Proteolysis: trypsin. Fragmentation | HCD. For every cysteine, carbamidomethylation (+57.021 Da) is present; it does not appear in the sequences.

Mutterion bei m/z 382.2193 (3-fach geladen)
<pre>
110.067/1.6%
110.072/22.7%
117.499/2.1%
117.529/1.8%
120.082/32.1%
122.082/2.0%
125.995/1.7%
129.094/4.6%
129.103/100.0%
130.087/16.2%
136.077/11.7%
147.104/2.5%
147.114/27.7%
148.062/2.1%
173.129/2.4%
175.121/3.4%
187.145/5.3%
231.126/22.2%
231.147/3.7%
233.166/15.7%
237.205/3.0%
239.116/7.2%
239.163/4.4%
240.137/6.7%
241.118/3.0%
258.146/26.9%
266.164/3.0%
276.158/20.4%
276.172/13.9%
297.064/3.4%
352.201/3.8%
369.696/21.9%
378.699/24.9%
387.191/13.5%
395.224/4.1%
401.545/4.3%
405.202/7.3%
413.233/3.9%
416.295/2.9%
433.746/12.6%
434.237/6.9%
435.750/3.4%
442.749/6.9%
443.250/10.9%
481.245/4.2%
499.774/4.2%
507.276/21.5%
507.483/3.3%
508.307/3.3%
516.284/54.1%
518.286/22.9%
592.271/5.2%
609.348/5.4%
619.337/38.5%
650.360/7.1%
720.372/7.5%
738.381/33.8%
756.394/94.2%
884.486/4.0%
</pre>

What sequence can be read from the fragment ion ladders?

The precursor is at m/z 382.2193, its charge is 3+, and its neutral mass is 1143.636 Da.

Start at 19.018 (water plus a proton) and follow the y series from the C-terminus:
y1 147.114: +128.096 = K
y2 276.158: +129.044 = E
y3 405.202: +129.044 = E
y4 518.286: +113.084 = L/I
y5 619.337: +101.051 = T
y6 756.394: +137.057 = H
y7 884.486: +128.092 = K
The last y ion falls 260.16 short of MH+, which corresponds to a gap that fits F + L/I (order open)

Putting the steps together: [gap 260.16]KHTLEEK. This is not a full sequence. L is written for L/I.

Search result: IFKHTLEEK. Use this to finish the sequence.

260.16: IF, 260.152 by calculation
Whole peptide: calculated 1143.629 Da, measured 1143.636.

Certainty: 0.99
Peak labels:
129.103 y1-H2O
756.394 y6
516.284 y8 2+
619.337 y5
738.381 y6-H2O
120.082 imm(F)
147.114 y1
258.146 y2-H2O
378.699 y6 2+
518.286 y4
110.072 imm(H)
369.696 y6-H2O 2+
507.276 y8-H2O 2+
276.158 y2
130.087 y1-NH3
233.166 a2
276.172 int. FK
387.191 y3-H2O
433.746 y7-H2O 2+
405.202 y3
239.116 int. HT
434.237 y7-NH3 2+
442.749 y7 2+
481.245 int. HTLE
499.774 b8 2+
884.486 y7
413.233 int. FKH
352.201 int. HTL
508.307 b4-H2O
266.164 int. KH